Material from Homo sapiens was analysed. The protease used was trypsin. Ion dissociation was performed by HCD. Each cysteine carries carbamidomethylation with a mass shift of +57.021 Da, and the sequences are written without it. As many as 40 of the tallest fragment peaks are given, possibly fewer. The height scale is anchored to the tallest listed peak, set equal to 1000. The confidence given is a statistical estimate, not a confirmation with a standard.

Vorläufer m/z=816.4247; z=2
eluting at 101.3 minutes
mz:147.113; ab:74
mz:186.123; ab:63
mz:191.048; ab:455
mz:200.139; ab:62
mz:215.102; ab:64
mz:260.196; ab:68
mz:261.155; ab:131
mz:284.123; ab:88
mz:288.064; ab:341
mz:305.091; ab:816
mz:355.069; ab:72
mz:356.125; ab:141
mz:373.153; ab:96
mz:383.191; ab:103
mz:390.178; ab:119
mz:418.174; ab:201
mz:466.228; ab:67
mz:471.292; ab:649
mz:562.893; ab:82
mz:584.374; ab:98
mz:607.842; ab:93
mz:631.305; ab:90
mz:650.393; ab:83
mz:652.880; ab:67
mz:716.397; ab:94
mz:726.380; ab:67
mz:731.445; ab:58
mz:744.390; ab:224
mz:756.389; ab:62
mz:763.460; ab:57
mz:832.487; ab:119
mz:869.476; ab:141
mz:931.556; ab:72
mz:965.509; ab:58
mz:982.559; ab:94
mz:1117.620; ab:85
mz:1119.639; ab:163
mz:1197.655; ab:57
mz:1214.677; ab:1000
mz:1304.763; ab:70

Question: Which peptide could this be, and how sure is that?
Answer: (+43.01)-M(+15.99)NLPGEVTFLPLNK 99%

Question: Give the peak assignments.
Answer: 147.113 (y1); 191.048 (b1); 261.155 (y2); 284.123 (PGE internal); 288.064 (b2-17); 305.091 (b2); 383.191 (PGEV internal); 390.178 (a3); 418.174 (b3); 471.292 (y4); 584.374 (y5); 607.842 (y11^2); 631.305 (PGEVTF internal); 731.445 (y6); 832.487 (y7); 931.556 (y8); 1117.620 (y10); 1197.655 (y11-17); 1214.677 (y11)

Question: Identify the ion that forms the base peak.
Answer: At m/z 1214.677: y11, corresponding to the last 11 residues (PGEVTFLPLNK), charge 1+.